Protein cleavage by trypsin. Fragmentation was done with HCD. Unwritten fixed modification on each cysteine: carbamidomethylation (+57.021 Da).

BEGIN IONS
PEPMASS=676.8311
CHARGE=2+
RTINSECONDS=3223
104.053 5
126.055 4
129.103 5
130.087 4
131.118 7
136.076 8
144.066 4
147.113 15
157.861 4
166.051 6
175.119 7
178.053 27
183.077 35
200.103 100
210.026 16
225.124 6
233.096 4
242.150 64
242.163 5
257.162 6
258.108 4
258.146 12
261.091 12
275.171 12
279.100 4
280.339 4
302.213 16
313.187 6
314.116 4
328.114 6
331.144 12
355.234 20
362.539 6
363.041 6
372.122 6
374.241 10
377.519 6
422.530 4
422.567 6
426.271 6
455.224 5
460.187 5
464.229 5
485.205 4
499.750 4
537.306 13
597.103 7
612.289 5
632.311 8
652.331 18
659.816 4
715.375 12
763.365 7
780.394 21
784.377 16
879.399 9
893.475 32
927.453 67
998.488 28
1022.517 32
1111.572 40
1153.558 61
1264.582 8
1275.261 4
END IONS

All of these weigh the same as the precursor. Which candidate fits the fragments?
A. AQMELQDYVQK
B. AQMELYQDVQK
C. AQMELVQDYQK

Choose A, AQMELQDYVQK.

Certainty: high
Peak labels: 104.053 [imm M] | 129.103 [y1-18] | 130.087 [y1-17] | 136.076 [imm Y] | 147.113 [y1] | 183.077 [b2-17] | 200.103 [b2] | 233.096 [int. ME-28] | 257.162 [y2-18] | 258.146 [y2-17] | 261.091 [int. ME] | 275.171 [y2] | 279.100 [int. DY] | 314.116 [b3-17] | 331.144 [b3] | 374.241 [y3] | 460.187 [b4] | 537.306 [y4] | 632.311 [y10-18^2+] | 652.331 [y5] | 763.365 [y6-17] | 780.394 [y6] | 893.475 [y7] | 1022.517 [y8] | 1153.558 [y9] | 1264.582 [y10-17]
Likely also present: IQIAPDSGGLPER, 2+, precursor 676.86. Ions: 175.119 [y1] | 242.150 [b2] | 355.234 [b3] | 426.271 [b4] | 715.375 [y7] | 927.453 [y9] | 998.488 [y10] | 1111.572 [y11]